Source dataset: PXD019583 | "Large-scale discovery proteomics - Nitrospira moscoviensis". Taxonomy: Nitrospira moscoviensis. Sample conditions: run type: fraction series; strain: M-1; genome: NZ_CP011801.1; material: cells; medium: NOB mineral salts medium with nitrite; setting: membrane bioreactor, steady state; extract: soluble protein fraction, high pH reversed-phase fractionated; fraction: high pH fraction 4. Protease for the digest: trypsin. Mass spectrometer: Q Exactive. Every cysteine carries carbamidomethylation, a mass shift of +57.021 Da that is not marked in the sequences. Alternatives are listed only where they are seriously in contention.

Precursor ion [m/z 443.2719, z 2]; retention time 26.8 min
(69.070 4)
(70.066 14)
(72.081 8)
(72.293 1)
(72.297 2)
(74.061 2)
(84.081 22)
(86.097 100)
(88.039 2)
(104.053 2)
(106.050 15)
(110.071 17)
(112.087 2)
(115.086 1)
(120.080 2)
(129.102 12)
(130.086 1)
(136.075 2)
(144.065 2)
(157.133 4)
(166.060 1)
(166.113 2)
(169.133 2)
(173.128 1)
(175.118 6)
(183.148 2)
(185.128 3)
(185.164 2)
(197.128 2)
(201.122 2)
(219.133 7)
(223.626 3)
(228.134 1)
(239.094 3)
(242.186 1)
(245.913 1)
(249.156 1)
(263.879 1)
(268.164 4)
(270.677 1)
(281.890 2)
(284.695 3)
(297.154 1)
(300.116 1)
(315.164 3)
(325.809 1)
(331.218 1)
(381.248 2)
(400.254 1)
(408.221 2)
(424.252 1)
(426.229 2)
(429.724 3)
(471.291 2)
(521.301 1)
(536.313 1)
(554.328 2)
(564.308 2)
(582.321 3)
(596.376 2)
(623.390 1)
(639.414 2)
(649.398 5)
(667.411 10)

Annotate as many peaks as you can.
immonium P 70.066, immonium V 72.081, immonium T 74.061, immonium K-NH3 84.081, immonium L/I 86.097, y1-H2O 88.039, y1 106.050, int. AI-CO 157.133, int. PV-CO 169.133, int. AI 185.128, int. PV 197.128, y2-H2O 201.122, y2 219.133, b2 242.186, b5++ 249.156, int. PVA 268.164, int. PVAI 381.248, b4 400.254, b6 596.376, a7 639.414, b7-H2O 649.398, b7 667.411

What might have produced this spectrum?
IKGTPVAIS
ID confidence: very high

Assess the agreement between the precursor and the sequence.
Theoretical m/z = 443.2738, thus error = -4.4 ppm.

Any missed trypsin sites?
Number missed: 1, directly after K2.